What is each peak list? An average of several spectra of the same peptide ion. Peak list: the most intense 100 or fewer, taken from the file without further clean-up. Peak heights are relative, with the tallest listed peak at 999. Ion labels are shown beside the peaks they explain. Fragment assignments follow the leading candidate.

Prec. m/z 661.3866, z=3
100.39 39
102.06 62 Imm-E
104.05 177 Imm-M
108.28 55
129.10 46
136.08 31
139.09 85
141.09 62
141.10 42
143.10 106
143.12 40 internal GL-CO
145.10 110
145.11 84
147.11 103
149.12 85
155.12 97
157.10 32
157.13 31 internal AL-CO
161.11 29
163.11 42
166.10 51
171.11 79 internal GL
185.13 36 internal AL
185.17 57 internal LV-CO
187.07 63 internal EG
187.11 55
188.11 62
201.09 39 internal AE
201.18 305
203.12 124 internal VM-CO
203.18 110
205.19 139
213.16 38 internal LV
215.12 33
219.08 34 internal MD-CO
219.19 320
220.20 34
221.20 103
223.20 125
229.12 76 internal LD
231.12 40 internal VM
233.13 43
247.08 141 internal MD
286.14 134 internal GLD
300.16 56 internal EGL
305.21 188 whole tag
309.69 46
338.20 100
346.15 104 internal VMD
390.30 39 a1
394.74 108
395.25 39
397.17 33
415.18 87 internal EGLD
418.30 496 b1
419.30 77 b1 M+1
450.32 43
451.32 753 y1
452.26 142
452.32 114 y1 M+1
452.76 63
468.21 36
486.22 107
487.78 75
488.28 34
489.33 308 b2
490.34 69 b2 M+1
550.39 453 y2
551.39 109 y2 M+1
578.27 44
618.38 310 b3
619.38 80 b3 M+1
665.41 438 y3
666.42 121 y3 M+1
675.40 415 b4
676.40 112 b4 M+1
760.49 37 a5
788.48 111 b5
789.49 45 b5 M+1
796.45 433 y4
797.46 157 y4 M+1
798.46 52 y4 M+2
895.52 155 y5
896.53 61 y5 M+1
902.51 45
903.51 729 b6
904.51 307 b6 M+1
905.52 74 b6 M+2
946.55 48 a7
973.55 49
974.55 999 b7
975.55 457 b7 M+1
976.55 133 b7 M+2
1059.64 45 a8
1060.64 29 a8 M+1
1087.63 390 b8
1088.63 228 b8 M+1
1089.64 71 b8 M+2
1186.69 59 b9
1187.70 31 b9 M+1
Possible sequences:
  [iTRAQ8plex]-LAEGLDALVMDVK[iTRAQ8plex]	confident, 99%
Molecular formula: C74[13C]14H152N20[15N]2O26S
Theoretical neutral mass: 1981.1379 Da
Residues the ladder does not order: none

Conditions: The sample was prepared from Escherichia coli. Note that fragmentation was by HCD.